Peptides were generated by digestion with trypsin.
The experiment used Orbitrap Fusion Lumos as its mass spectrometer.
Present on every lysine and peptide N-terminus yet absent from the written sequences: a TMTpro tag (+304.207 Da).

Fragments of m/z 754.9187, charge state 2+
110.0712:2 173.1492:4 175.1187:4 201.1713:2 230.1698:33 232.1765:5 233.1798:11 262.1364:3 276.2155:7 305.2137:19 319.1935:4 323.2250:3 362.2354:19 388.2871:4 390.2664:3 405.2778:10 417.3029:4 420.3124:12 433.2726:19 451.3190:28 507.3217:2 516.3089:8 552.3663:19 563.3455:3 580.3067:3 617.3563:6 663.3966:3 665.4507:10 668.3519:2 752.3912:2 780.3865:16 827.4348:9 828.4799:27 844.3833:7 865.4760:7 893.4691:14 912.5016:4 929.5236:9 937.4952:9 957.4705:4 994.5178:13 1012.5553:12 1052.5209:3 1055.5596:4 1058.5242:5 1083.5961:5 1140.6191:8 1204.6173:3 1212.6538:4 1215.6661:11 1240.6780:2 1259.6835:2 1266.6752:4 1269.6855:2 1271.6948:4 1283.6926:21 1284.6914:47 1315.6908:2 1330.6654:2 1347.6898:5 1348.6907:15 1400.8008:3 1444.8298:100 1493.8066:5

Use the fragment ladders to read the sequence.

The precursor m/z of 754.9187 at charge 2+ translates to a neutral mass of 1507.823 Da.

y ions read from the C-terminal end; the starting point is water plus a proton (19.018):
y1 451.3190: +432.3012 = K(+304.21)
y2 552.3663: +101.0473 = T
y3 665.4507: +113.0844 = L/I
y4 828.4799: +163.0292 = M(+31.99)
y5 929.5236: +101.0437 = T
The last y ion falls 579.31 short of MH+, which corresponds to a gap that fits M(+15.99) + Q, after taking off the terminal +304.21 (order open)

The b ladder begins at 1.007 (a proton) and is read from the N-terminus:
b1 362.2354: +361.2281 = G with the terminal +304.21
b2 433.2726: +71.0372 = A
b3 580.3067: +147.0341 = M(+15.99)
b? 844.3833: +264.0766 = unidentified residues
b? 957.4705: +113.0872 = L/I
b? 1058.5242: +101.0537 = T
Last b ion to whole peptide (MH+, less water): 432.30 = K(+304.21)

The matched sequence, GAM[Oxidation]TM[Dioxidation]LTK, has a theoretical mass of 1507.824 Da. The masses do not tell L from I, so that choice is not read from the ladders.

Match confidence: fairly confident
Peak annotations: y1 = 451.3190 | y4 = 828.4799 | y2 = 552.3663 | b1 = 362.2354 | b2 = 433.2726 | cleaved tag = 305.2137 | b5-CH4SO = 780.3865 | b6-CH4SO = 893.4691 | b7-CH4SO = 994.5178 | y3 = 665.4507 | a2 = 405.2778 | y5 = 929.5236 | b3-CH4SO = 516.3089 | b5 = 844.3833 | b4-CH4SO = 617.3563 | y7-CH4SO = 1083.5961 | b7 = 1058.5242 | b6 = 957.4705 | y5-NH3 = 912.5016 | b3 = 580.3067